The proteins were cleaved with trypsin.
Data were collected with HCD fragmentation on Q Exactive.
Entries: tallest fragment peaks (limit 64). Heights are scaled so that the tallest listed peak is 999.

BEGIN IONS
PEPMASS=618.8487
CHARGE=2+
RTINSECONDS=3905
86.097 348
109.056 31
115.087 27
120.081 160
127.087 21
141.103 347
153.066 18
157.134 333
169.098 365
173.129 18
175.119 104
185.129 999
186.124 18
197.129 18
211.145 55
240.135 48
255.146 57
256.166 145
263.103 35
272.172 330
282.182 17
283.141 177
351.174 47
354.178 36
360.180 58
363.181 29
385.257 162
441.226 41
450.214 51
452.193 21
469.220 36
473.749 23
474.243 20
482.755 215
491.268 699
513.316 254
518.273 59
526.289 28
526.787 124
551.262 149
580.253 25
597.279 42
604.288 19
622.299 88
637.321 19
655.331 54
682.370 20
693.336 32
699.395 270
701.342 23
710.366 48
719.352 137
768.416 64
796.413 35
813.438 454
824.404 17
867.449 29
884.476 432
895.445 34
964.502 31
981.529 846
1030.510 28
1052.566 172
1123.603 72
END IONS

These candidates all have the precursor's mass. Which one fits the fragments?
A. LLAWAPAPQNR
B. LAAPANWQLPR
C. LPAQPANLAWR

Option B.

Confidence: high, 99%
Identified fragments: y1 = 175.12, y2 = 272.17, y3 = 385.26, y4 = 513.32, y5 = 699.40, y6 = 813.44, y7 = 884.48, y8 = 981.53, y8 2+ = 491.27, y9 = 1052.57, y9 2+ = 526.79, y10 = 1123.60, b2 = 185.13, b3 = 256.17, y2-NH3 = 255.15, y5-NH3 = 682.37, y6-NH3 = 796.41, y7-NH3 = 867.45, y8-NH3 = 964.50, y8-NH3 2+ = 482.76, y9-NH3 2+ = 518.27, a2 = 157.13, AP-CO internal = 141.10, AP internal = 169.10, LP internal = 211.15, AAP internal = 240.14, PAN internal = 283.14, APAN internal = 354.18, PANW internal = 469.22, PANWQ internal = 597.28, PANWQL internal = 710.37, immonium L/I = 86.10